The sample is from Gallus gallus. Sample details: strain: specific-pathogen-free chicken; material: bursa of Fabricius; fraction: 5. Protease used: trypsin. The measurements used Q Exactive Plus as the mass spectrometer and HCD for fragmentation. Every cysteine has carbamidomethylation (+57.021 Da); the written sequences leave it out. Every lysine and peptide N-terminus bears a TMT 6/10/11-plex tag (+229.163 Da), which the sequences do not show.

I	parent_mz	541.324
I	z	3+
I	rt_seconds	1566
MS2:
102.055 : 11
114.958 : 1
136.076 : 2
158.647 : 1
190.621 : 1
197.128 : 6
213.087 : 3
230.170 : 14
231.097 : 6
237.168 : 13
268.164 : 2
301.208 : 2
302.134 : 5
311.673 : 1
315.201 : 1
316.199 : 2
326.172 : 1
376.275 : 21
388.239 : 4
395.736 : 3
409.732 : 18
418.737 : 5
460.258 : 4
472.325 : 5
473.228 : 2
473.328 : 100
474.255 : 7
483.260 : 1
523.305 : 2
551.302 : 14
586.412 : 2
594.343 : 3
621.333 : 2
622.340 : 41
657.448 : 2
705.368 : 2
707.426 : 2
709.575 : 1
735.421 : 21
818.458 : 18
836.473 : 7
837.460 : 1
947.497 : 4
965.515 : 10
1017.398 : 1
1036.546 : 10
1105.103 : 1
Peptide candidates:
1. ASYALTEAIPK (confidence 0.99)
Explained intensity: 81%
Bonds covered: 10 of 10
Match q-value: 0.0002
From protein: Xaa-Pro aminopeptidase 1 (XPNPEP1, A0A8V0ZD89)
Precursor neutral mass: 1620.950 Da
Order not shown by the fragments: none
Labelled peaks:
Imm-E: 102.055
Imm-Y: 136.076
internal TE-H2O: 213.087
intact tag: 230.170
internal TE: 231.097
y2++: 237.168
b1: 301.208
internal TEA: 302.134
y1: 376.275
b2: 388.239
y2: 473.328
a3: 523.305
b3: 551.302
y3: 586.412
a4: 594.343
b4: 622.340
y4: 657.448
a5: 707.426
b5: 735.421
b6-H2O: 818.458
b6: 836.473
b7-H2O: 947.497
b7: 965.515
b8: 1036.546